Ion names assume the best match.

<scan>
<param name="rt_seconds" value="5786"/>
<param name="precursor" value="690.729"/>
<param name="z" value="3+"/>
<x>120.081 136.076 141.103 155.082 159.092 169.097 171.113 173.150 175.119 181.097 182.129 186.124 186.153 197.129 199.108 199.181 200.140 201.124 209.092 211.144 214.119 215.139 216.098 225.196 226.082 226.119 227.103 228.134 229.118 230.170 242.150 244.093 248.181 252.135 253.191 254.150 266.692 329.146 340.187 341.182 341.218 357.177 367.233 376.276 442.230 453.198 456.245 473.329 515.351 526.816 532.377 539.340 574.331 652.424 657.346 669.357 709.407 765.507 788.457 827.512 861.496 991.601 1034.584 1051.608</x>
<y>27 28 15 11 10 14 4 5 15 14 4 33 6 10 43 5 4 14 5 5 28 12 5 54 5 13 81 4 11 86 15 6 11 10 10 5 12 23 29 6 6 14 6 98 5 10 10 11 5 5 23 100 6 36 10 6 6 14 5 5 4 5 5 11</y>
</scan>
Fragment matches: 136.076 immonium Y, 186.124 a2, 214.119 b2, 230.170 intact tag, 329.146 b3, 340.187 PEL internal, 341.218 LQV internal, 357.177 DLQ internal, 376.276 y1, 442.230 b4, 453.198 PEPE internal, 456.245 VDLQ internal, 539.340 y2, 652.424 y3, 669.357 b6, 765.507 y4, 991.601 y6
Assignment: NVDLQVLAPEPELLYK[TMT6plex] [near certain, 99%]
PTMs: a TMT 6/10/11-plex tag on K16 | Molecular formula: C93[13C]4H157N20[15N]O28 | Matched intensity: 48% | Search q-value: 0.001 | Precursor neutral mass: 2069.165 Da | Stretches of unproven order: N1-V2, Q5-V6, L7-E10, P11-E12

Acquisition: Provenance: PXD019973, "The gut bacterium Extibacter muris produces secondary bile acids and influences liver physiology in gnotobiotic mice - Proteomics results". Organism of origin: Mus musculus. Experimental condition: material: liver. Protein cleavage by trypsin. Spectra were acquired on Q Exactive HF.